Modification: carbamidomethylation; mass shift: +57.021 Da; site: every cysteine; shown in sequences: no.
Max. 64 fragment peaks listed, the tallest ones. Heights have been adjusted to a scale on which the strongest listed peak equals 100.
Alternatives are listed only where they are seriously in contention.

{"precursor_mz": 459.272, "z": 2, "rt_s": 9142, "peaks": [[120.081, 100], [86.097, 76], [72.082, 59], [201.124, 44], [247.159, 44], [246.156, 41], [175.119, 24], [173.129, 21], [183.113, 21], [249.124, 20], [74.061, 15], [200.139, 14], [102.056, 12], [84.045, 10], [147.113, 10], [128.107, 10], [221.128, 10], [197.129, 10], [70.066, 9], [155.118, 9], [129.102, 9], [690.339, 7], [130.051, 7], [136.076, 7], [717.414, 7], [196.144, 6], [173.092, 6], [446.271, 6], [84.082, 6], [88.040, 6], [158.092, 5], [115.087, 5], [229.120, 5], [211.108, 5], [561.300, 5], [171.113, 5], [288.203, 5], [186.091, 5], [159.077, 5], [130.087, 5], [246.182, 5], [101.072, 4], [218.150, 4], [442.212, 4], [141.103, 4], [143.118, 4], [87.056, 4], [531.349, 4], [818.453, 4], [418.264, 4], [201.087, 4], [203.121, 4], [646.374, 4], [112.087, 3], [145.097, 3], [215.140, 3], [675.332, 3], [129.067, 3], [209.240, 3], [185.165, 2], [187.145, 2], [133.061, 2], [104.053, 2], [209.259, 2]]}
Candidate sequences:
1) VTADISLAK 0.50
2) VTADLSLAK 0.50
The sequence fits with Ile and with Leu.
Ion assignments under the best match: 147.113 y1+; 218.150 y2+; 418.264 y4+; 531.349 y5+; 646.374 y6+; 717.414 y7+; 818.453 y8+; 201.124 b2+; 129.102 y1-H2O+; 130.087 y1-NH3+; 200.139 y2-H2O+; 183.113 b2-H2O+; 173.129 a2+; 72.082 immonium V; 74.061 immonium T; 84.082 immonium K-NH3; 86.097 immonium L/I; 88.040 immonium D

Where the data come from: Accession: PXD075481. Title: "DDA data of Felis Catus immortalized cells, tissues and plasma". Taxon: Felis catus. The sample: material: brain tissue; health: healthy. Digested with trypsin. Mass spectrometer Q Exactive HF, fragmentation HCD.